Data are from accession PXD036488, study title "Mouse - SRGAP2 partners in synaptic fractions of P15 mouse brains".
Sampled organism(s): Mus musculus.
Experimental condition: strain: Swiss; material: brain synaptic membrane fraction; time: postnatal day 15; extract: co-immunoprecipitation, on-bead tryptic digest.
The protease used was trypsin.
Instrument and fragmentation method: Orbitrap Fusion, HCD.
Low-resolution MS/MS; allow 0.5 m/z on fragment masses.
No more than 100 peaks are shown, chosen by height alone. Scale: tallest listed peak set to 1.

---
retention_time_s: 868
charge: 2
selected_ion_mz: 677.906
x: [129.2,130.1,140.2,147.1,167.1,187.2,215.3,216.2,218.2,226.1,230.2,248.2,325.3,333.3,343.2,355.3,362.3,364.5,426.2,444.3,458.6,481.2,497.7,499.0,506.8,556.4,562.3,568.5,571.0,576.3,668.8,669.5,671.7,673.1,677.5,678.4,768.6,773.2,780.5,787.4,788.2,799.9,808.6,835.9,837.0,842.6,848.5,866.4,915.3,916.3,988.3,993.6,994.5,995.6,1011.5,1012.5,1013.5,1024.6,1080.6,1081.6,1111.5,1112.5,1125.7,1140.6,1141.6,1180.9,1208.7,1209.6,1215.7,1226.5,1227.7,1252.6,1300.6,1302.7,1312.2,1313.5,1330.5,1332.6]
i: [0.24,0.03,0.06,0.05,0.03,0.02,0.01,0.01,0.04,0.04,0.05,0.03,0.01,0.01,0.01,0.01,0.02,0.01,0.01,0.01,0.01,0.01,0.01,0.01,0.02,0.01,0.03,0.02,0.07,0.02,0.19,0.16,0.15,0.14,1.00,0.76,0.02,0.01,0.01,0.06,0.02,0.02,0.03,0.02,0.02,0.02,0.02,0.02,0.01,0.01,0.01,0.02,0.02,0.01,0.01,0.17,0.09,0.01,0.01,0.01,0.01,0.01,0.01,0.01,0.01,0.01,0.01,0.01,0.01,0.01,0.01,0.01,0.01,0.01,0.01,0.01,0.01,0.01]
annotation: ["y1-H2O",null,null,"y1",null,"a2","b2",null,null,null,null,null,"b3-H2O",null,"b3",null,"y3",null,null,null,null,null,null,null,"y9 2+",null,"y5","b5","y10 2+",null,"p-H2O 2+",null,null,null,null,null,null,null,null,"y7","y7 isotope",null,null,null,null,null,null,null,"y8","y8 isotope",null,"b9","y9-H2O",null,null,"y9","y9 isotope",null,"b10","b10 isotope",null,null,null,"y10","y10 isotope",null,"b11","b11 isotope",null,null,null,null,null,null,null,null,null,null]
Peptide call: LTKPKPQAESKK
ID confidence: very strong, 99%
Mods: none
Elemental formula: C60H107N17O18
Calculated mass: 1353.7980 Da
Explained intensity: 29%
Bonds covered: 8 of 11
From protein: Pleiotrophin (Ptn, P63089)
Species: Mus musculus